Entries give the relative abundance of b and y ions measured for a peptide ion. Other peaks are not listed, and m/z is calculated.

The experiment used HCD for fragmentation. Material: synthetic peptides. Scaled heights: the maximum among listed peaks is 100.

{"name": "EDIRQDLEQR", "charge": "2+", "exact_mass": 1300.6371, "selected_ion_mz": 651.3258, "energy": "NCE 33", "data": {"175.119": [5, "y1"], "245.077": [2, "b2"], "303.178": [16, "y2"], "432.220": [1, "y3"], "472.749": [1, "y7^2+"], "514.262": [2, "b4"], "529.291": [100, "y8^2+"], "545.304": [10, "y4"], "586.805": [3, "y9^2+"], "642.321": [11, "b5"], "660.331": [3, "y5"], "757.348": [7, "b6"], "788.390": [4, "y6"], "870.432": [2, "b7"], "999.474": [7, "b8"], "1127.533": [2, "b9"]}}

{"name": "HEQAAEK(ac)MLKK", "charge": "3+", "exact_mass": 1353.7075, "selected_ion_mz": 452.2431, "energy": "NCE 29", "data": {"147.113": [66, "y1"], "198.087": [14, "b3^2+"], "233.606": [4, "b4^2+"], "260.170": [5, "y4^2+"], "267.109": [28, "b2"], "275.208": [54, "y2"], "345.223": [31, "y5^2+"], "388.292": [24, "y3"], "395.167": [44, "b3"], "418.698": [16, "b7^2+"], "466.204": [100, "b4"], "519.332": [48, "y4"], "666.284": [36, "b6"], "689.438": [44, "y5"], "818.480": [41, "y6"], "836.390": [20, "b7"], "889.518": [9, "y7"], "967.430": [8, "b8"], "1080.514": [9, "b9"]}}

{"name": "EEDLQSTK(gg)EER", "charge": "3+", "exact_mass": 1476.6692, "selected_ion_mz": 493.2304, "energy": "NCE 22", "data": {"175.119": [4, "y1"], "259.092": [4, "b2"], "304.162": [10, "y2"], "338.175": [30, "y4^2+"], "374.119": [1, "b3"], "388.698": [27, "y5^2+"], "432.215": [100, "y6^2+"], "433.204": [43, "y3"], "496.244": [43, "y7^2+"], "552.786": [16, "y8^2+"], "610.299": [34, "y9^2+"], "615.262": [1, "b5"], "674.821": [2, "y10^2+"], "675.342": [10, "y4"], "776.390": [3, "y5"], "863.422": [8, "y6"], "991.480": [2, "y7"]}}

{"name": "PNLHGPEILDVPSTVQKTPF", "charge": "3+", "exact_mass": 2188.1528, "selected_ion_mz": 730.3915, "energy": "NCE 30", "data": {"166.086": [6, "y1"], "212.103": [4, "b2"], "263.139": [81, "y2"], "325.187": [4, "b3"], "360.208": [1, "y6^2+"], "364.187": [8, "y3"], "373.185": [12, "b7^2+"], "429.727": [18, "b8^2+"], "462.246": [13, "b4"], "486.269": [7, "b9^2+"], "492.282": [9, "y4"], "502.774": [49, "y9^2+"], "519.267": [7, "b5"], "543.783": [100, "b10^2+"], "552.308": [3, "y10^2+"], "593.317": [7, "b11^2+"], "620.340": [8, "y5"], "641.843": [1, "b12^2+"], "719.409": [4, "y6"], "745.363": [12, "b7"], "820.456": [3, "y7"], "849.446": [2, "b16^2+"], "858.447": [16, "b8"], "907.488": [5, "y8"], "913.494": [1, "b17^2+"], "932.994": [1, "y17^2+"], "964.018": [9, "b18^2+"], "971.531": [4, "b9"], "1004.541": [24, "y9"], "1086.558": [38, "b10"], "1185.626": [30, "b11"], "1218.636": [1, "y11"]}}

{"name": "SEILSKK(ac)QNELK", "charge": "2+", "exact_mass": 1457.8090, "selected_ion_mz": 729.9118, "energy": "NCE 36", "data": {"147.113": [16, "y1"], "217.082": [100, "b2"], "260.197": [15, "y2"], "330.166": [42, "b3"], "389.239": [2, "y3"], "443.250": [4, "b4"], "465.274": [4, "y7^2+"], "503.282": [11, "y4"], "508.790": [13, "y8^2+"], "530.282": [2, "b5"], "565.332": [10, "y9^2+"], "621.874": [5, "y10^2+"], "631.341": [11, "y5"], "801.446": [28, "y6"], "828.483": [4, "b7"], "929.541": [16, "y7"], "956.541": [3, "b8"], "1016.573": [46, "y8"], "1070.584": [1, "b9"], "1129.658": [24, "y9"], "1199.627": [2, "b10"], "1242.742": [6, "y10"]}}

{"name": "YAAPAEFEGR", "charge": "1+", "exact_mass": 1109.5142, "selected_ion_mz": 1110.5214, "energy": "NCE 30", "data": {"175.119": [44, "y1"], "232.140": [100, "y2"], "235.108": [10, "b2"], "306.145": [18, "b3"], "361.183": [16, "y3"], "508.251": [92, "y4"], "603.277": [27, "b6"], "637.294": [12, "y5"], "750.346": [14, "b7"], "805.384": [35, "y7"], "876.421": [19, "y8"], "879.388": [13, "b8"]}}

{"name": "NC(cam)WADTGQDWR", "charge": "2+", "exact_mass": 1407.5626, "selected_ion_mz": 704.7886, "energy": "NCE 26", "data": {"175.119": [8, "y1"], "275.081": [100, "b2"], "361.198": [37, "y2"], "461.160": [38, "b3"], "476.225": [9, "y3"], "532.197": [13, "b4"], "567.752": [7, "y9^2+"], "604.284": [5, "y4"], "647.224": [6, "b5"], "647.767": [13, "y10^2+"], "661.305": [29, "y5"], "748.272": [4, "b6"], "762.353": [36, "y6"], "877.380": [60, "y7"], "933.352": [2, "b8"], "948.417": [96, "y8"], "1048.379": [3, "b9"], "1134.496": [82, "y9"]}}

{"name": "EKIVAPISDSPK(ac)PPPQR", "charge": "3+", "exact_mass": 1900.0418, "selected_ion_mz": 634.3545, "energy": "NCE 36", "data": {"175.119": [4, "y1"], "249.145": [7, "y4^2+"], "258.145": [5, "b2"], "297.672": [12, "y5^2+"], "371.229": [5, "b3"], "400.230": [8, "y3"], "431.251": [8, "y7^2+"], "470.297": [3, "b4"], "497.283": [19, "y4"], "541.334": [4, "b5"], "594.336": [100, "y5"], "751.471": [1, "b7"], "764.441": [5, "y6"], "861.494": [16, "y7"], "948.526": [3, "y8"], "953.530": [2, "b9"], "1040.562": [4, "b10"], "1063.553": [1, "y9"], "1150.585": [4, "y10"]}}

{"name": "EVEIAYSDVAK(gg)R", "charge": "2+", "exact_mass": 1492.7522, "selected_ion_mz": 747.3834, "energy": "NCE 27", "data": {"175.119": [7, "y1"], "229.118": [23, "b2"], "358.161": [45, "b3"], "417.257": [5, "y2"], "471.245": [13, "b4"], "476.746": [4, "y7^2+"], "488.294": [12, "y3"], "512.265": [6, "y8^2+"], "542.282": [10, "b5"], "568.807": [4, "y9^2+"], "587.362": [12, "y4"], "633.328": [9, "y10^2+"], "702.389": [17, "y5"], "705.345": [3, "b6"], "789.421": [63, "y6"], "952.485": [97, "y7"], "1006.473": [2, "b9"], "1023.522": [100, "y8"], "1136.606": [29, "y9"], "1265.648": [15, "y10"]}}

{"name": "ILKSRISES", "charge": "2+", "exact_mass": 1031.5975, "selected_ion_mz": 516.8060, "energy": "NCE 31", "data": {"106.050": [7, "y1"], "227.175": [23, "b2"], "299.705": [2, "b5^2+"], "399.763": [2, "b7^2+"], "403.722": [57, "y7^2+"], "442.302": [2, "b4"], "460.264": [53, "y8^2+"], "464.285": [15, "b8^2+"], "591.310": [4, "y5"], "598.404": [3, "b5"], "678.342": [45, "y6"], "711.488": [4, "b6"], "806.437": [100, "y7"], "919.521": [22, "y8"], "927.562": [2, "b8"]}}

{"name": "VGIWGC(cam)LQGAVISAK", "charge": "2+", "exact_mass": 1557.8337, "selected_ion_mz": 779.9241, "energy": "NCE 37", "data": {"147.113": [38, "y1"], "157.097": [16, "b2"], "218.150": [28, "y2"], "270.181": [25, "b3"], "305.182": [100, "y3"], "418.266": [75, "y4"], "456.261": [22, "b4"], "513.282": [17, "b5"], "517.334": [37, "y5"], "588.372": [16, "y6"], "645.393": [76, "y7"], "673.313": [6, "b6"], "773.452": [36, "y8"], "786.397": [1, "b7"], "886.536": [39, "y9"], "971.477": [2, "b9"], "1042.514": [4, "b10"], "1046.566": [25, "y10"], "1103.588": [83, "y11"], "1289.667": [20, "y12"]}}

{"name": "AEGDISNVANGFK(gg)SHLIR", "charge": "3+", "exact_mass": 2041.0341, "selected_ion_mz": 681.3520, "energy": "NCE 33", "data": {"175.119": [45, "y1"], "201.087": [100, "b2"], "258.108": [25, "b3"], "288.203": [34, "y2"], "373.135": [53, "b4"], "401.287": [23, "y3"], "434.262": [11, "y6^2+"], "507.796": [7, "y7^2+"], "536.307": [30, "y8^2+"], "538.346": [34, "y4"], "593.328": [25, "y9^2+"], "625.378": [66, "y5"], "628.847": [62, "y10^2+"], "678.381": [30, "y11^2+"], "735.402": [37, "y12^2+"], "778.918": [96, "y13^2+"], "835.460": [25, "y14^2+"], "867.516": [44, "y6"], "892.974": [13, "y15^2+"], "921.484": [46, "y16^2+"], "934.469": [8, "b17^2+"], "1014.584": [23, "y7"], "1071.606": [71, "y8"], "1185.649": [79, "y9"], "1256.686": [95, "y10"], "1355.754": [15, "y11"], "1469.797": [10, "y12"]}}

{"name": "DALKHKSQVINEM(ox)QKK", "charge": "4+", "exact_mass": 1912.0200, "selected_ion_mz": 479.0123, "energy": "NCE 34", "data": {"147.113": [72, "y1"], "187.071": [38, "b2"], "275.208": [17, "y2"], "275.655": [14, "y4^2+"], "300.155": [7, "b3"], "340.176": [7, "y5^2+"], "347.206": [48, "b6^2+"], "390.722": [14, "b7^2+"], "397.197": [10, "y6^2+"], "403.266": [14, "y3"], "412.235": [14, "b11^3+"], "428.250": [14, "b4"], "450.247": [72, "y11^3+"], "453.739": [21, "y7^2+"], "454.751": [45, "b8^2+"], "455.249": [24, "b12^3+"], "495.933": [38, "y12^3+"], "503.273": [21, "y8^2+"], "504.285": [100, "b9^2+"], "538.631": [31, "y13^3+"], "550.302": [21, "y4"], "560.827": [34, "b10^2+"], "565.309": [10, "b5"], "567.303": [10, "y9^2+"], "576.326": [38, "y14^3+"], "600.005": [24, "y15^3+"], "610.819": [28, "y10^2+"], "617.849": [28, "b11^2+"], "674.866": [7, "y11^2+"], "679.344": [17, "y5"], "682.370": [14, "b12^2+"], "693.404": [7, "b6"], "743.396": [24, "y12^2+"], "793.387": [31, "y6"], "906.471": [7, "y7"]}}

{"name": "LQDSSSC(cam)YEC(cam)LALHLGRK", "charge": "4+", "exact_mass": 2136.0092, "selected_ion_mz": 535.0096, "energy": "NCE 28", "data": {"147.113": [8, "y1"], "242.150": [15, "b2"], "305.693": [5, "y5^2+"], "356.543": [2, "y9^3+"], "357.177": [6, "b3"], "360.235": [8, "y3"], "362.235": [5, "y6^2+"], "397.753": [11, "y7^2+"], "444.209": [7, "b4"], "453.912": [14, "y11^3+"], "454.295": [14, "y8^2+"], "473.319": [10, "y4"], "507.255": [15, "y12^3+"], "531.241": [7, "b5"], "534.311": [84, "y9^2+"], "598.832": [100, "y10^2+"], "610.378": [18, "y5"], "680.364": [99, "y11^2+"], "723.462": [12, "y6"], "760.379": [17, "y12^2+"], "778.304": [14, "b7"], "794.500": [14, "y7"], "803.895": [5, "y13^2+"], "847.411": [13, "y14^2+"], "907.584": [2, "y8"], "1067.614": [3, "y9"]}}